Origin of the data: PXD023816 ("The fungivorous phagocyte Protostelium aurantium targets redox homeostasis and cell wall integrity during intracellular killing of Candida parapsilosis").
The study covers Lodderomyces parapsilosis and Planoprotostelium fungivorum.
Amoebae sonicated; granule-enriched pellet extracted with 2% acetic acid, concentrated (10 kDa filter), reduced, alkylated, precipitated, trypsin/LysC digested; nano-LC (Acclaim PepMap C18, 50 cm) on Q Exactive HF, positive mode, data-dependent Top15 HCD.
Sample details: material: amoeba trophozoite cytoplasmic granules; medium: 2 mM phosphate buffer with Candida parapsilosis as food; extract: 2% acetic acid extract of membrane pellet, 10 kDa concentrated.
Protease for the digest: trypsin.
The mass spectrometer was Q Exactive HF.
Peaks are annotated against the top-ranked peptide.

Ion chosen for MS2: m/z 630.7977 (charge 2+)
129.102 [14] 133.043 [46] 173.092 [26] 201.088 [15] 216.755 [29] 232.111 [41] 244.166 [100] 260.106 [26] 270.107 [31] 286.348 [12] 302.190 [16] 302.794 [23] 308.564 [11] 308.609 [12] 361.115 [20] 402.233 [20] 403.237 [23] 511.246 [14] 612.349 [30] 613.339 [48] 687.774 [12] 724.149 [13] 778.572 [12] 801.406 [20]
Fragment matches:
| m/z | ion |
|---|---|
| 244.166 | y2 |
| 801.406 | y7 |
| 201.088 | b2 |
| 361.115 | b3 |
| 129.102 | y1-H2O |
| 173.092 | a2 |
| 133.043 | imm(C(cam)) |
Peptide call: AEC[+57.0215]VVNTQDPK [fairly high, 90%]
Mods: carbamidomethylation on C3; Chemical formula: C51H85N15O20S; Calculated monoisotopic mass: 1259.5816 Da; Error: -0.6 ppm; Explained intensity: 39%; Bond coverage: 4 of 10; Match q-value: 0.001; From protein: X8 domain-containing protein (PROFUN_10781, A0A2P6NCY2); Protein positions: 463-473; Species: Planoprotostelium fungivorum; Observed mass: 1259.581 Da; Residues the ladder does not order: A1-E2, V5-D9, P10-K11